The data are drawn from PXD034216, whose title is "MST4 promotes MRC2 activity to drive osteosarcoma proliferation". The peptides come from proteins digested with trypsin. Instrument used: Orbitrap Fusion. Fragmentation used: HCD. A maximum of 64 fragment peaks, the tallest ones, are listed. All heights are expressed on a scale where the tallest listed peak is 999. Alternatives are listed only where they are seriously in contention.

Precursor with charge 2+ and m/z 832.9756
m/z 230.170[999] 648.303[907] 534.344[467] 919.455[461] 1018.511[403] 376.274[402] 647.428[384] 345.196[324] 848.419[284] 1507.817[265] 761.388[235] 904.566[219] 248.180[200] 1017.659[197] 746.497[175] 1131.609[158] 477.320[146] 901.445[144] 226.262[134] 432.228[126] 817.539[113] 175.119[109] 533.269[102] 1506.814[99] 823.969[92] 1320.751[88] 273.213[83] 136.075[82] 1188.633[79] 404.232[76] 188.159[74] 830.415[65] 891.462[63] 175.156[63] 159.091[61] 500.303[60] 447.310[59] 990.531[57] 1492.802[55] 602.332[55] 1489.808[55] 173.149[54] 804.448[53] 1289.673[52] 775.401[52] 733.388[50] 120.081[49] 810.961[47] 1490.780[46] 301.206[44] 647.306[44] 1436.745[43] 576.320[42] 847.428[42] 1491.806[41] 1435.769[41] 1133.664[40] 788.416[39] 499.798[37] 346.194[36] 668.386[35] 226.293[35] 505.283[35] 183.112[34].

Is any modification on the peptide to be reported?
Yes, the peptide has a TMT 6/10/11-plex tag on the N-terminus and a TMT 6/10/11-plex tag on K12.

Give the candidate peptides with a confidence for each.
[+229.1629]-DSTDISAVLGTK[+229.1629] (0.99)

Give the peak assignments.
intact tag: 230.170
b1: 345.196
y1: 376.274
a2: 404.232
b2: 432.228
y2: 477.320
a3: 505.283
y3: 534.344
y4: 647.428
b4: 648.303
a5: 733.388
y5: 746.497
b5: 761.388
y6: 817.539
precursor-H2O²⁺: 823.969
b6-H2O: 830.415
b6: 848.419
a7: 891.462
b7-H2O: 901.445
y7: 904.566
b7: 919.455
y8: 1017.659
b9: 1131.609
b10: 1188.633
b11: 1289.673
y11: 1320.751

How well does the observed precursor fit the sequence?
We calculate m/z 832.9772, so the error is -1.9 ppm.